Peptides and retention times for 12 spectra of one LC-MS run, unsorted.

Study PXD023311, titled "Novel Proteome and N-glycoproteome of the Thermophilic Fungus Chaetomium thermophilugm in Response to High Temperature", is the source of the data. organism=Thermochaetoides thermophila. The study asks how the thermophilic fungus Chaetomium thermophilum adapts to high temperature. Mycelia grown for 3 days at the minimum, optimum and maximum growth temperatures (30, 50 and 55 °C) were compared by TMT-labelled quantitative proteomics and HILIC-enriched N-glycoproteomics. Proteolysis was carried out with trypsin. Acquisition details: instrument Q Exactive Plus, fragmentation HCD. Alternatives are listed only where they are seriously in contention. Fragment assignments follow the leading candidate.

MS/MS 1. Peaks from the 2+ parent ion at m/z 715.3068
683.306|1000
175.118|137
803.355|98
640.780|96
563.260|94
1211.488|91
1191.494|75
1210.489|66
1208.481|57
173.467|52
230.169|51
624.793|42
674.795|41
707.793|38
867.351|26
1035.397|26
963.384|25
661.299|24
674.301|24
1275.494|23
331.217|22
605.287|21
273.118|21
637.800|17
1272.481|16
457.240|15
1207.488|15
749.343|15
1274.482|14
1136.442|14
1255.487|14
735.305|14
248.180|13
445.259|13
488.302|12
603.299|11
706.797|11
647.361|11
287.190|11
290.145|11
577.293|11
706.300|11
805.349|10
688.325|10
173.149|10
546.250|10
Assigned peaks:
175.118	y1 +R
290.145	y2 +D
563.260	y4 +C[+57.0215]L
331.217	b1 +[+229.1629]-T
445.259	b2 +N
605.287	b3 +C[+57.0215]
867.351	b5 +M[+15.9949]D
1255.487	b8 +C[+57.0215]LD
273.118	y2-NH3
1035.397	y8-CH4SO
688.325	b4-CH4SO
735.305	b4-NH3
803.355	b5-CH4SO
963.384	b6-CH4SO
1191.494	b8-CH4SO
577.293	a3
683.306	parent-CH4SO(2+)
706.300	parent-H2O(2+)
706.797	parent-NH3(2+)
230.169	intact tag
Hits:
- [+229.1629]-TNC[+57.0215]M[+15.9949]DC[+57.0215]LDR - 0.99
Elution time: 9.4 minutes

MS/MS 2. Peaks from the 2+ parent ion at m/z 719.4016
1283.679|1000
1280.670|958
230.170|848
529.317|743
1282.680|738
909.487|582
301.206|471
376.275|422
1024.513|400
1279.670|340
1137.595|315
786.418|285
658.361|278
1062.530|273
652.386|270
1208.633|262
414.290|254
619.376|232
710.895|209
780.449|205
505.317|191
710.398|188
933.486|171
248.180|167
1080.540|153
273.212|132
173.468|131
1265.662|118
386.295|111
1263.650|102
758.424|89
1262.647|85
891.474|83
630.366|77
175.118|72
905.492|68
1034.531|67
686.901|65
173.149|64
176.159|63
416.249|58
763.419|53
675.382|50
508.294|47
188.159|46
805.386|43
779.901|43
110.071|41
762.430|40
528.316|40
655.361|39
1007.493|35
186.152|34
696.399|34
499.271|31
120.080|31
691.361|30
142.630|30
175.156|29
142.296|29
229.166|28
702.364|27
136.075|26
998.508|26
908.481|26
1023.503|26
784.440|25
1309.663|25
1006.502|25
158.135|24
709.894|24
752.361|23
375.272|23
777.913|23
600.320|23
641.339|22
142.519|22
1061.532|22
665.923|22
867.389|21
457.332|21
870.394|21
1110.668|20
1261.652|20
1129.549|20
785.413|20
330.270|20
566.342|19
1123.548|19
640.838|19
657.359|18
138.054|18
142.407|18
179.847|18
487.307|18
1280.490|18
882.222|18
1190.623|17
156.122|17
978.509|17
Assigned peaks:
376.275	y1 +K[+229.1629]
505.317	y2 +E
652.386	y3 +F
780.449	y4 +Q
909.487	y5 +E
1024.513	y6 +D
1137.595	y7 +I
301.206	b1 +[+229.1629]-A
414.290	b2 +I
529.317	b3 +D
658.361	b4 +E
786.418	b5 +Q
933.486	b6 +F
1062.530	b7 +E
487.307	y2-H2O
762.430	y4-H2O
763.419	y4-NH3
891.474	y5-H2O
1006.502	y6-H2O
1007.493	y6-NH3
273.212	a1
386.295	a2
630.366	a4
758.424	a5
905.492	a6
1034.531	a7
710.398	parent-H2O(2+)
710.895	parent-NH3(2+)
120.080	Imm-F
230.170	intact tag
Hits:
- [+229.1629]-AIDEQFEK[+229.1629] - 0.99
Elution time: 19.0 minutes

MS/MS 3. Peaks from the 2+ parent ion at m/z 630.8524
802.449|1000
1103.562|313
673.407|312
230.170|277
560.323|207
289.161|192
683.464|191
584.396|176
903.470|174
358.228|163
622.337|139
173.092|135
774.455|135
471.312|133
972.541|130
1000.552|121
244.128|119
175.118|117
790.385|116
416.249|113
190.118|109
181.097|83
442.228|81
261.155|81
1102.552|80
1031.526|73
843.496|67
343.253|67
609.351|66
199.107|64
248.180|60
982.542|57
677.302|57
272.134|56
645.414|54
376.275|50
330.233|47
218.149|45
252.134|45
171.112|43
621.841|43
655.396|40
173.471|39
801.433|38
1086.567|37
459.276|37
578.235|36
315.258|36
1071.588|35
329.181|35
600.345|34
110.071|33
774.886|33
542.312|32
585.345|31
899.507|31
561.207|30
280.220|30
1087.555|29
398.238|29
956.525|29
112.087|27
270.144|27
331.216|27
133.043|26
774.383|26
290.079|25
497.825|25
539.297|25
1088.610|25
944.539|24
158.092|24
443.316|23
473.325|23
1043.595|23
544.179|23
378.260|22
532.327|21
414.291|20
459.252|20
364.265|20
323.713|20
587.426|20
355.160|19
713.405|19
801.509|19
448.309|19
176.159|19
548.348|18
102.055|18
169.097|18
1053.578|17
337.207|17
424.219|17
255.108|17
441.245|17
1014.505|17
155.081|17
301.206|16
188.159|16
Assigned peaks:
175.118	y1 +R
289.161	y2 +N
578.235	y4 +C[+57.0215]E
677.302	y5 +V
790.385	y6 +L
903.470	y7 +I
358.228	b1 +[+229.1629]-Q
471.312	b2 +I
584.396	b3 +L
683.464	b4 +V
843.496	b5 +C[+57.0215]
972.541	b6 +E
158.092	y1-NH3
272.134	y2-NH3
561.207	y4-NH3
330.233	a1
443.316	a2
944.539	a6
621.841	parent-H2O(2+)
622.337	parent-NH3(2+)
102.055	Imm-E
112.087	Imm-R-NH3
133.043	Imm-C(cam)
230.170	intact tag
Hits:
- [+229.1629]-QILVC[+57.0215]ENR - 0.90
Elution time: 15.1 minutes

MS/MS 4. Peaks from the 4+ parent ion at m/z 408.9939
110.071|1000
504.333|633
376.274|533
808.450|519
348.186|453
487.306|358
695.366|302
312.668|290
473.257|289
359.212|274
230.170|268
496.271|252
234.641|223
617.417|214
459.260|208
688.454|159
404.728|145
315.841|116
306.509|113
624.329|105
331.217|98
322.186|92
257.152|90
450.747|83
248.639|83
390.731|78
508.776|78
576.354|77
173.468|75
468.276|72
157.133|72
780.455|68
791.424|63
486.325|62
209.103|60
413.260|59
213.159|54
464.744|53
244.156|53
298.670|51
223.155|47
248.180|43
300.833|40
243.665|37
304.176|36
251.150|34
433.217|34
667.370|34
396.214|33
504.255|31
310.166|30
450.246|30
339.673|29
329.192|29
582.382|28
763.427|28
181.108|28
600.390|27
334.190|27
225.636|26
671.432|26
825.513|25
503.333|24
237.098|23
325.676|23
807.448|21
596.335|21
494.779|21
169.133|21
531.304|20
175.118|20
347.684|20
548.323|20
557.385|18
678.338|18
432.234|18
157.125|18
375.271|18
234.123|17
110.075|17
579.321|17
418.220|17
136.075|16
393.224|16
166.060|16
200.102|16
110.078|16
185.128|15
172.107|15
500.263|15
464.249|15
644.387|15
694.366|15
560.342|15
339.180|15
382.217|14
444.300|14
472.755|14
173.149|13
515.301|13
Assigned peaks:
376.274	y1 +K[+229.1629]
504.333	y2 +Q
617.417	y3 +L
688.454	y4 +A
825.513	y5 +H
413.260	y5(2+)
359.212	b1 +[+229.1629]-E
496.271	b2 +H
248.639	b2(2+)
624.329	b3 +Q
312.668	b3(2+)
695.366	b4 +A
348.186	b4(2+)
808.450	b5 +L
404.728	b5(2+)
473.257	b6(2+) +H
315.841	b6(3+)
508.776	b7(2+) +A
486.325	y2-H2O
487.306	y2-NH3
244.156	y2-NH3(2+)
600.390	y3-NH3
671.432	y4-NH3
678.338	b4-NH3
339.180	b4-H2O(2+)
339.673	b4-NH3(2+)
791.424	b5-NH3
396.214	b5-NH3(2+)
464.249	b6-H2O(2+)
464.744	b6-NH3(2+)
500.263	b7-NH3(2+)
331.217	a1
468.276	a2
596.335	a3
667.370	a4
780.455	a5
157.133	int. AL-CO
172.107	int. QA-CO
181.108	int. HA-CO
185.128	int. AL
200.102	int. QA
209.103	int. HA
223.155	int. LH-CO
251.150	int. LH
322.186	int. ALH
393.224	int. ALHA
450.246	int. HQAL
110.071	Imm-H
230.170	intact tag
Hits:
- [+229.1629]-EHQALHALQK[+229.1629] - 0.99
Elution time: 11.1 minutes

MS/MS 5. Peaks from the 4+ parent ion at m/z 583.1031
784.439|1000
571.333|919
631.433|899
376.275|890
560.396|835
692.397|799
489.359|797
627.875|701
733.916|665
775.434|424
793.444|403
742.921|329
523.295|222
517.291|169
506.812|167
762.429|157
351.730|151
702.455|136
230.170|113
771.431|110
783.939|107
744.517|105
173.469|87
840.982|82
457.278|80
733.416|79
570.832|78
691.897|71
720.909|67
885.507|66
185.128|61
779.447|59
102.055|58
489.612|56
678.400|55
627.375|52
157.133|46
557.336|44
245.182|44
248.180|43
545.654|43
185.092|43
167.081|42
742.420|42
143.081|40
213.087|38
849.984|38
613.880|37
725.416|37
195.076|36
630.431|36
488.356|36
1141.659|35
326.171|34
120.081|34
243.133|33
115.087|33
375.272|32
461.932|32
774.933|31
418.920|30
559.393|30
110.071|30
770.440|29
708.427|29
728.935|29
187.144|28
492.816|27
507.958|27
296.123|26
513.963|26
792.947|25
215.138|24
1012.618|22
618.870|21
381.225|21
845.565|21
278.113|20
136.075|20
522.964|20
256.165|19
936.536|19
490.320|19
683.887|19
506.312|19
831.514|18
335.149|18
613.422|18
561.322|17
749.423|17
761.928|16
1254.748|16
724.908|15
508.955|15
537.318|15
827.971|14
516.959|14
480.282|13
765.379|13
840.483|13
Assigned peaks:
376.275	y1 +K[+229.1629]
489.359	y2 +L
245.182	y2(2+)
560.396	y3 +A
631.433	y4 +A
744.517	y5 +I
845.565	y6 +T
702.455	b2 +[+229.1629]-K[+229.1629]D
351.730	b2(2+)
457.278	b4(2+) +PN
1012.618	b5 +V
506.812	b5(2+)
1141.659	b6 +E
571.333	b6(2+)
1254.748	b7 +I
627.875	b7(2+)
692.397	b8(2+) +E
742.921	b9(2+) +T
793.444	b10(2+) +T
849.984	b11(2+) +I
885.507	b12(2+) +A
613.422	y4-H2O
618.870	b7-H2O(2+)
683.887	b8-NH3(2+)
733.916	b9-H2O(2+)
784.439	b10-H2O(2+)
840.982	b11-H2O(2+)
115.087	int. AA-CO
143.081	int. AA
157.133	int. IA-CO
185.092	int. DP-CO
185.128	int. IA
187.144	int. TI-CO
213.087	int. DP
215.138	int. TI
243.133	int. EI
256.165	int. IAA
102.055	Imm-E
230.170	intact tag
Hits:
- [+229.1629]-K[+229.1629]DPNVEIETTIAALK[+229.1629] - 0.99
Elution time: 30.4 minutes

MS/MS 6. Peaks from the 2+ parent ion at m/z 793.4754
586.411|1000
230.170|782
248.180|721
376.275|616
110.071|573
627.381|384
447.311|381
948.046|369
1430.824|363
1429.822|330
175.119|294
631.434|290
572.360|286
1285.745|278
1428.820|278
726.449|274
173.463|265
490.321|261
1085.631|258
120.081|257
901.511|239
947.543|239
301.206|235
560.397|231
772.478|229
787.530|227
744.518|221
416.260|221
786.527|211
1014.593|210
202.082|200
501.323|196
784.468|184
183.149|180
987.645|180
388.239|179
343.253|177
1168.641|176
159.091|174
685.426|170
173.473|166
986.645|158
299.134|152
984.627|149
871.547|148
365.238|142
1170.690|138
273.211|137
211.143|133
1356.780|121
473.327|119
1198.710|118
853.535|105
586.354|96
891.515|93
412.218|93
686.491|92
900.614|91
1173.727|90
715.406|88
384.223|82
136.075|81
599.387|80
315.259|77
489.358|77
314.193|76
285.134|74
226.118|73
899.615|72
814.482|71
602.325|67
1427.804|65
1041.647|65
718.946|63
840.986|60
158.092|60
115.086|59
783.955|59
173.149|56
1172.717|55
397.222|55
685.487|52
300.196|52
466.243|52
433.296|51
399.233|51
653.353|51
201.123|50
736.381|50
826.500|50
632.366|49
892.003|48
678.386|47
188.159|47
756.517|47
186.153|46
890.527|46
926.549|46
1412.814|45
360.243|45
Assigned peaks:
175.119	y1 +R
416.260	y4 +AGL
602.325	y6 +GE
715.406	y7 +I
814.482	y8 +V
901.511	y9 +S
1014.593	y10 +L
1085.631	y11 +A
1198.710	y12 +L
1285.745	y13 +S
301.206	b1 +[+229.1629]-A
388.239	b2 +S
501.323	b3 +L
572.360	b4 +A
772.478	b6 +LS
871.547	b7 +V
984.627	b8 +I
1041.647	b9 +G
1170.690	b10 +E
158.092	y1-NH3
399.233	y4-NH3
853.535	b7-H2O
273.211	a1
360.243	a2
473.327	a3
784.468	parent-H2O(2+)
230.170	intact tag
Hits:
- [+229.1629]-ASLALSVIGEAGLR - 0.99
Elution time: 32.0 minutes

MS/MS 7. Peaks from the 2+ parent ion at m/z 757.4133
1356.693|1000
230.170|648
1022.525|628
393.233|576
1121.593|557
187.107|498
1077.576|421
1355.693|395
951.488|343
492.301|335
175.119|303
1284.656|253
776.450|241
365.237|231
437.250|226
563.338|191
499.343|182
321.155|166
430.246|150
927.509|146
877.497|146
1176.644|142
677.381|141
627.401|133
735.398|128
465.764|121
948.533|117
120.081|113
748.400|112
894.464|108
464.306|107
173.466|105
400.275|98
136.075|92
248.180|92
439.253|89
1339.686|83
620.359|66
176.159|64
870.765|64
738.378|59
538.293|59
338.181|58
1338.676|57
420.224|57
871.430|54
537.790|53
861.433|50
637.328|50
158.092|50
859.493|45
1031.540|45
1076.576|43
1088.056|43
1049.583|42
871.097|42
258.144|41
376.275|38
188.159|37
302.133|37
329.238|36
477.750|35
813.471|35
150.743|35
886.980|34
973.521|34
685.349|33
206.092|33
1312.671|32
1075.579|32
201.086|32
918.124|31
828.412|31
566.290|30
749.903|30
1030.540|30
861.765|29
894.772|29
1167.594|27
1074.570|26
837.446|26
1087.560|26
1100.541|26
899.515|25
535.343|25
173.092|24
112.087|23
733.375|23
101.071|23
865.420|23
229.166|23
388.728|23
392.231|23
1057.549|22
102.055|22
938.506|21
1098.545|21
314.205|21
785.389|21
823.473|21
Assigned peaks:
175.119	y1 +R
338.181	y2 +Y
437.250	y3 +V
566.290	y4 +E
637.328	y5 +A
738.378	y6 +T
837.446	y7 +V
894.464	y8 +G
951.488	y9 +G
1022.525	y10 +A
1121.593	y11 +V
393.233	b1 +[+229.1629]-Y
492.301	b2 +V
563.338	b3 +A
620.359	b4 +G
677.381	b5 +G
776.450	b6 +V
877.497	b7 +T
948.533	b8 +A
1077.576	b9 +E
1176.644	b10 +V
158.092	y1-NH3
321.155	y2-NH3
420.224	y3-NH3
859.493	b7-H2O
365.237	a1
464.306	a2
535.343	a3
1049.583	a9
748.400	parent-H2O(2+)
173.092	int. TA
201.086	int. AE
258.144	int. GVT
302.133	int. TAE
102.055	Imm-E
112.087	Imm-R-NH3
136.075	Imm-Y
230.170	intact tag
Hits:
- [+229.1629]-YVAGGVTAEVYR - 0.99
Elution time: 19.2 minutes

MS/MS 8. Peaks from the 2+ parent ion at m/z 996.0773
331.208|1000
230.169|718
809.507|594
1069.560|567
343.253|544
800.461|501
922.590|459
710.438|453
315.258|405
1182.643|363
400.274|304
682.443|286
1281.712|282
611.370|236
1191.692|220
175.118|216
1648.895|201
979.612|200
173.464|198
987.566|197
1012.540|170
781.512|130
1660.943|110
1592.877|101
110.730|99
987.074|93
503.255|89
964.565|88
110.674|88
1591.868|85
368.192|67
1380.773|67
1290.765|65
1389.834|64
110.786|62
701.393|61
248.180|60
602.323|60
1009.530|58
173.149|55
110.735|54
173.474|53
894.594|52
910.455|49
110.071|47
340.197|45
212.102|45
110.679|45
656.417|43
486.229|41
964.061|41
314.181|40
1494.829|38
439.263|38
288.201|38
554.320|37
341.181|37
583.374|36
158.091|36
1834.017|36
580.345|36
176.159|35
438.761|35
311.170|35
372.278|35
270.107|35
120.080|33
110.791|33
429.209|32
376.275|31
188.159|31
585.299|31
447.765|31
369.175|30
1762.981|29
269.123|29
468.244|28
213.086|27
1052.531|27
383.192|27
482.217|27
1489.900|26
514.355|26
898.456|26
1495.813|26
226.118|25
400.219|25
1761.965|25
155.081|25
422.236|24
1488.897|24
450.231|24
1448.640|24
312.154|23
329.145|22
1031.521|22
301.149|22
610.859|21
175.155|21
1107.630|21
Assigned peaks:
175.118	y1 +R
331.208	y3 +GV
503.255	y5 +GD
602.323	y6 +V
701.393	y7 +V
800.461	y8 +V
1012.540	y10 +PD
1069.560	y11 +G
1182.643	y12 +I
1281.712	y13 +V
1380.773	y14 +V
1494.829	y15 +N
1591.868	y16 +P
1648.895	y17 +G
343.253	b1 +[+229.1629]-I
400.274	b2 +G
611.370	b4 +PN
710.438	b5 +V
809.507	b6 +V
922.590	b7 +I
979.612	b8 +G
1191.692	b10 +PD
1290.765	b11 +V
1389.834	b12 +V
1488.897	b13 +V
1660.943	b15 +GD
158.091	y1-NH3
314.181	y3-NH3
429.209	y4-NH3
486.229	y5-NH3
585.299	y6-NH3
898.456	y9-NH3
1052.531	y11-NH3
315.258	a1
372.278	a2
583.374	a4
682.443	a5
781.512	a6
894.594	a7
987.074	parent-H2O(2+)
987.566	parent-NH3(2+)
155.081	int. GP
212.102	int. PN
213.086	int. PD
269.123	int. GPN
270.107	int. GPD
311.170	int. PNV
312.154	int. PDV
329.145	int. VGDG
368.192	int. GPNV
369.175	int. GPDV
383.192	int. IGPD
580.345	int. PNVVIG
230.169	intact tag
1489.900	b13 13C
1592.877	y16 13C
Hits:
- [+229.1629]-IGPNVVIGPDVVVGDGVR - 0.99
Elution time: 28.1 minutes

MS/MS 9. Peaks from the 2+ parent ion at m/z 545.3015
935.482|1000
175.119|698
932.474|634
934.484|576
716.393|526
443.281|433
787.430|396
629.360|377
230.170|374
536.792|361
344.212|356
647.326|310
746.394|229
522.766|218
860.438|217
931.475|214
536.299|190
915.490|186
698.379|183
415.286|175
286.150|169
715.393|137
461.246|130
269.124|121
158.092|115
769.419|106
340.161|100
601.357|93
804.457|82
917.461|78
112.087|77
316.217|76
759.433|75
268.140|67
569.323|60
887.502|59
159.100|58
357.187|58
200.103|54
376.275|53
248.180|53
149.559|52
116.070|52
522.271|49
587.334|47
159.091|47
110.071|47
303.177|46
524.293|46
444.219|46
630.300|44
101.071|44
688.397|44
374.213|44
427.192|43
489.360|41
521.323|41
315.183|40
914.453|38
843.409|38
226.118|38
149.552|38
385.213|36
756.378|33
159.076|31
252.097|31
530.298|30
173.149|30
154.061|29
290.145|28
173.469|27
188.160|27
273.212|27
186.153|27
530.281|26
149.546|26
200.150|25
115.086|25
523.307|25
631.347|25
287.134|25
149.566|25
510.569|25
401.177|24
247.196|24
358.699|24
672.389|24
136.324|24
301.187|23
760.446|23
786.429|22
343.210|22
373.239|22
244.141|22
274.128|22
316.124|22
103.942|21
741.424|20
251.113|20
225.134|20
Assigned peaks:
175.119	y1 +R
303.177	y2 +Q
374.213	y3 +A
461.246	y4 +S
647.326	y5 +W
746.394	y6 +V
344.212	b1 +[+229.1629]-N
443.281	b2 +V
629.360	b3 +W
716.393	b4 +S
787.430	b5 +A
915.490	b6 +Q
158.092	y1-NH3
286.150	y2-NH3
357.187	y3-NH3
444.219	y4-NH3
630.300	y5-NH3
698.379	b4-H2O
769.419	b5-H2O
316.217	a1
415.286	a2
688.397	a4
759.433	a5
536.299	parent-H2O(2+)
536.792	parent-NH3(2+)
159.076	int. SA
200.103	int. AQ
269.124	int. SAQ-H2O
287.134	int. SAQ
101.071	Imm-Q
112.087	Imm-R-NH3
159.091	Imm-W
230.170	intact tag
Hits:
- [+229.1629]-NVWSAQR - 0.99
Elution time: 14.1 minutes

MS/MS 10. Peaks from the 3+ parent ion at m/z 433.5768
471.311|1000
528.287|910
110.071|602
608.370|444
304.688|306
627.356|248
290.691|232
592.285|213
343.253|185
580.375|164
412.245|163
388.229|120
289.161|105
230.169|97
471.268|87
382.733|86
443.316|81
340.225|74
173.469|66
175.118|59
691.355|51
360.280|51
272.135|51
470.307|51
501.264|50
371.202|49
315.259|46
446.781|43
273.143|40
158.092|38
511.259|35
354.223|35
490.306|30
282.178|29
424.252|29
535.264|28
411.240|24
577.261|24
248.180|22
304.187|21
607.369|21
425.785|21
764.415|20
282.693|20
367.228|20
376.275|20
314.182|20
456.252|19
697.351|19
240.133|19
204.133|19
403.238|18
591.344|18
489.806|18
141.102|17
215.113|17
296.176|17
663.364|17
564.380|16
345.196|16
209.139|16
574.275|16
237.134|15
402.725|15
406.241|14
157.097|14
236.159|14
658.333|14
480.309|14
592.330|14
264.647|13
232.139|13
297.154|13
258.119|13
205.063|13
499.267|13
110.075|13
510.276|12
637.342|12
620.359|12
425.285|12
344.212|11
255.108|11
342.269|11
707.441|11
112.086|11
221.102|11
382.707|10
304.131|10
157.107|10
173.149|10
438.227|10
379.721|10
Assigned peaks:
175.118	y1 +R
232.139	y2 +G
289.161	y3 +G
388.229	y4 +V
535.264	y5 +M[+15.9949]
592.285	y6 +G
691.355	y7 +V
343.253	b1 +[+229.1629]-L
471.311	b2 +Q
608.370	b3 +H
304.688	b3(2+)
707.441	b4 +V
354.223	b4(2+)
382.733	b5(2+) +G
456.252	b6(2+) +M[+15.9949]
157.107	y1-H2O
158.092	y1-NH3
215.113	y2-NH3
272.135	y3-NH3
371.202	y4-NH3
471.268	y5-CH4SO
528.287	y6-CH4SO
627.356	y7-CH4SO
764.415	y8-CH4SO
591.344	b3-NH3
296.176	b3-NH3(2+)
315.259	a1
443.316	a2
580.375	a3
412.245	parent-CH4SO(3+)
157.097	int. VG
205.063	int. GM[+15.9949]
209.139	int. HV-CO
237.134	int. HV
304.131	int. VGM[+15.9949]
110.071	Imm-H
112.086	Imm-R-NH3
230.169	intact tag
Hits:
- [+229.1629]-LQHVGM[+15.9949]VGGR - 0.99
Elution time: 10.3 minutes

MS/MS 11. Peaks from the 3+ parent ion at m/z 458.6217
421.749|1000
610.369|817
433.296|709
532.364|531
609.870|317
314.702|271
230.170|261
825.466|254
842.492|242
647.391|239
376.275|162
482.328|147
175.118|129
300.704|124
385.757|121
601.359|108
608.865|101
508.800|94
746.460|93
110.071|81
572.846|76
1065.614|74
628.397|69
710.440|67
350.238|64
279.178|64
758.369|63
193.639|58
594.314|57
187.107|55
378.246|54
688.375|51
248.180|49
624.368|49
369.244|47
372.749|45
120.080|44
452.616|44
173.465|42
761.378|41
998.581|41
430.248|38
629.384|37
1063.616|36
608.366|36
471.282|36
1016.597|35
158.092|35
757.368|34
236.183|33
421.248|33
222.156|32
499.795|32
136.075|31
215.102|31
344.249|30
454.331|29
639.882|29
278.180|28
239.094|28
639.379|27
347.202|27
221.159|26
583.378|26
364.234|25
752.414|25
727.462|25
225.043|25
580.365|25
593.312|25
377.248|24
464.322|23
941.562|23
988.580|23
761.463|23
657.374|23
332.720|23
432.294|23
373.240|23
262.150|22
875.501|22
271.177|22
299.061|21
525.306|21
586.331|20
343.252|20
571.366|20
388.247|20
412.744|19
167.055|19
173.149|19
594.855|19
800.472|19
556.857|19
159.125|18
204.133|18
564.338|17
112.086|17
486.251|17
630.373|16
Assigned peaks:
376.275	y1 +K[+229.1629]
433.296	y2 +G
532.364	y3 +V
647.391	y4 +D
746.460	y5 +V
875.501	y6 +E
988.580	y7 +I
193.639	b1(2+) +[+229.1629]-R
628.397	b3 +IE
314.702	b3(2+)
727.462	b4 +V
364.234	b4(2+)
842.492	b5 +D
421.749	b5(2+)
941.562	b6 +V
471.282	b6(2+)
998.581	b7 +G
499.795	b7(2+)
629.384	y4-H2O
482.328	b2-NH3
710.440	b4-NH3
825.466	b5-NH3
412.744	b5-H2O(2+)
452.616	parent-H2O(3+)
187.107	int. VD-CO
215.102	int. VD
112.086	Imm-R-NH3
230.170	intact tag
Hits:
- [+229.1629]-RIEVDVGK[+229.1629] - 0.99
Elution time: 15.4 minutes

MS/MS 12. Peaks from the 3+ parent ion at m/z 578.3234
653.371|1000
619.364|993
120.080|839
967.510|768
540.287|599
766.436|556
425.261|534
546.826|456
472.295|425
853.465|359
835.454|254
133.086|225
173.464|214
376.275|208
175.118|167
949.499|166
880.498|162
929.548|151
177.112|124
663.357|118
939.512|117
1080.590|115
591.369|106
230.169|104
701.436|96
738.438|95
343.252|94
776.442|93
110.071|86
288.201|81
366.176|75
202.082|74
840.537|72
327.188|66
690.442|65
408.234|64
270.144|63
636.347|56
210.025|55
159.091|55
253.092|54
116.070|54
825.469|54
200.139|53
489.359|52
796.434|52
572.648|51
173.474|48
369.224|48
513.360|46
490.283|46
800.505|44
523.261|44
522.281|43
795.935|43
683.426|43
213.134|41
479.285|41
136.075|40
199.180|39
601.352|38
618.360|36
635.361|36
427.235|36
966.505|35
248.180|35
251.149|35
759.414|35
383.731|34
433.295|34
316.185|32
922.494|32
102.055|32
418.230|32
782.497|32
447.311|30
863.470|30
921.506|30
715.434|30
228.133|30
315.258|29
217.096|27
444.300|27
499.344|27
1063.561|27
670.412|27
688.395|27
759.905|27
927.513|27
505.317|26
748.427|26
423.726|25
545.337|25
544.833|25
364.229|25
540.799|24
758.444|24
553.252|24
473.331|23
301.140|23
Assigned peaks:
175.118	y1 +R
288.201	y2 +I
425.261	y3 +H
213.134	y3(2+)
540.287	y4 +D
653.371	y5 +I
327.188	y5(2+)
383.731	y6(2+) +I
880.498	y7 +N
343.252	b1 +[+229.1629]-L
472.295	b2 +E
619.364	b3 +F
766.436	b4 +F
853.465	b5 +S
967.510	b6 +N
1080.590	b7 +I
408.234	y3-NH3
522.281	y4-H2O
523.261	y4-NH3
635.361	y5-H2O
636.347	y5-NH3
863.470	y7-NH3
601.352	b3-H2O
748.427	b4-H2O
835.454	b5-H2O
949.499	b6-H2O
1063.561	b7-NH3
315.258	a1
444.300	a2
591.369	a3
738.438	a4
825.469	a5
939.512	a6
572.648	parent-NH3(3+)
200.139	int. NI-CO
202.082	int. SN
228.133	int. NI
251.149	int. HI
253.092	int. DH
366.176	int. IDH
102.055	Imm-E
110.071	Imm-H
120.080	Imm-F
230.169	intact tag
Hits:
- [+229.1629]-LEFFSNIIDHIR - 0.99
Elution time: 34.6 minutes